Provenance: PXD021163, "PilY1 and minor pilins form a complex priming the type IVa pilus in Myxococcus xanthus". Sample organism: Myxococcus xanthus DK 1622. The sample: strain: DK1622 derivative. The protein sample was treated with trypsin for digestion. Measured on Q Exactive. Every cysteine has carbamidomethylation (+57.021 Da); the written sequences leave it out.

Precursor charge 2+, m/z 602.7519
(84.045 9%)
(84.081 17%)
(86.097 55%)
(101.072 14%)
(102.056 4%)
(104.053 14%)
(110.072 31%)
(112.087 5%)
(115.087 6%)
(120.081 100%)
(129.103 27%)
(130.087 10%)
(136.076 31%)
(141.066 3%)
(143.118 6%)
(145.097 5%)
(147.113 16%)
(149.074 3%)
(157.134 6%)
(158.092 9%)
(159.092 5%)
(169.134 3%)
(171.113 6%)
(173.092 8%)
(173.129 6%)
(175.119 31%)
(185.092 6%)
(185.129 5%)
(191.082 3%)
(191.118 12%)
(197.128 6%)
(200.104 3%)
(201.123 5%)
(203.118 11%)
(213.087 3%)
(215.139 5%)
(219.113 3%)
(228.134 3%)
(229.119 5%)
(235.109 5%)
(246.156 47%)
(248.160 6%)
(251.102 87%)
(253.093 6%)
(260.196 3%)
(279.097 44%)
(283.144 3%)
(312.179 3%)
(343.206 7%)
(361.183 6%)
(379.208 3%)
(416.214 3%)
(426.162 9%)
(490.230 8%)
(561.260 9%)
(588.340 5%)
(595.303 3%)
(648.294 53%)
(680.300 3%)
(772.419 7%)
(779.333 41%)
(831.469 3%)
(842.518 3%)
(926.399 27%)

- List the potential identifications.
  1. DYFMSAEDAR | 99%

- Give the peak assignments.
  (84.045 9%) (imm(E-H2O))
(84.081 17%) (unknown)
(86.097 55%) (unknown)
(101.072 14%) (unknown)
(102.056 4%) (imm(E))
(104.053 14%) (imm(M))
(110.072 31%) (unknown)
(112.087 5%) (imm(R-NH3))
(115.087 6%) (unknown)
(120.081 100%) (imm(F))
(129.103 27%) (unknown)
(130.087 10%) (unknown)
(136.076 31%) (imm(Y))
(141.066 3%) (unknown)
(143.118 6%) (unknown)
(145.097 5%) (unknown)
(147.113 16%) (unknown)
(149.074 3%) (unknown)
(157.134 6%) (unknown)
(158.092 9%) (y1-NH3)
(159.092 5%) (unknown)
(169.134 3%) (unknown)
(171.113 6%) (unknown)
(173.092 8%) (unknown)
(173.129 6%) (unknown)
(175.119 31%) (y1)
(185.092 6%) (unknown)
(185.129 5%) (unknown)
(191.082 3%) (unknown)
(191.118 12%) (unknown)
(197.128 6%) (unknown)
(200.104 3%) (unknown)
(201.123 5%) (unknown)
(203.118 11%) (unknown)
(213.087 3%) (unknown)
(215.139 5%) (unknown)
(219.113 3%) (unknown)
(228.134 3%) (unknown)
(229.119 5%) (unknown)
(235.109 5%) (unknown)
(246.156 47%) (y2)
(248.160 6%) (unknown)
(251.102 87%) (a2)
(253.093 6%) (unknown)
(260.196 3%) (unknown)
(279.097 44%) (b2)
(283.144 3%) (unknown)
(312.179 3%) (unknown)
(343.206 7%) (unknown)
(361.183 6%) (y3)
(379.208 3%) (unknown)
(416.214 3%) (unknown)
(426.162 9%) (b3)
(490.230 8%) (y4)
(561.260 9%) (y5)
(588.340 5%) (unknown)
(595.303 3%) (unknown)
(648.294 53%) (y6)
(680.300 3%) (unknown)
(772.419 7%) (unknown)
(779.333 41%) (y7)
(831.469 3%) (unknown)
(842.518 3%) (unknown)
(926.399 27%) (y8)

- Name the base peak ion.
  The ion imm(F) gives the peak at m/z 120.081; it corresponds to the immonium ion of phenylalanine.

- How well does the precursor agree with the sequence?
  The computed m/z is 602.7506; the error is therefore +2.2 ppm.